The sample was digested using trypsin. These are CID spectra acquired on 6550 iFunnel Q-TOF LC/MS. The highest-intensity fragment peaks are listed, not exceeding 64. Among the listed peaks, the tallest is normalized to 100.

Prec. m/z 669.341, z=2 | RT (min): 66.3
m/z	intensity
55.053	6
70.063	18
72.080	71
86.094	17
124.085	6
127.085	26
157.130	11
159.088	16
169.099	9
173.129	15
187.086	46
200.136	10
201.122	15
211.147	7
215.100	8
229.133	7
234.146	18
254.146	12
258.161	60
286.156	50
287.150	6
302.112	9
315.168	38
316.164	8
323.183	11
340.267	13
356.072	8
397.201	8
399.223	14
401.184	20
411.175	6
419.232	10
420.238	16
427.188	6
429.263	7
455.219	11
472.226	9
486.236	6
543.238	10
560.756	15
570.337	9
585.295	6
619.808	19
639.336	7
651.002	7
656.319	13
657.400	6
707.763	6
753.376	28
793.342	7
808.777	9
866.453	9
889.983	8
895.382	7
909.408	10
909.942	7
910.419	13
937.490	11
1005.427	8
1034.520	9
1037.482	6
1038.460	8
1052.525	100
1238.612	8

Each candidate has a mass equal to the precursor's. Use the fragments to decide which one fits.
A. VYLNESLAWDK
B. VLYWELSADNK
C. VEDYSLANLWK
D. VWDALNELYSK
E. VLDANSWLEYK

Answer: D
How many b and y ions does each candidate match? 2 for A, 2 for B, 2 for C, 13 for D and 3 for E.

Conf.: 99%
Fragment assignments: 72.080 imm V, 86.094 imm L/I, 234.146 y2, 258.161 a2, 286.156 b2, 302.112 int(WD), 397.201 y3, 401.184 b3, 472.226 b4, 486.236 int(WDAL), 585.295 b5, 619.808 y10++, 639.336 y5, 753.376 y6, 866.453 y7, 937.490 y8, 1034.520 y9-H2O, 1052.525 y9, 1238.612 y10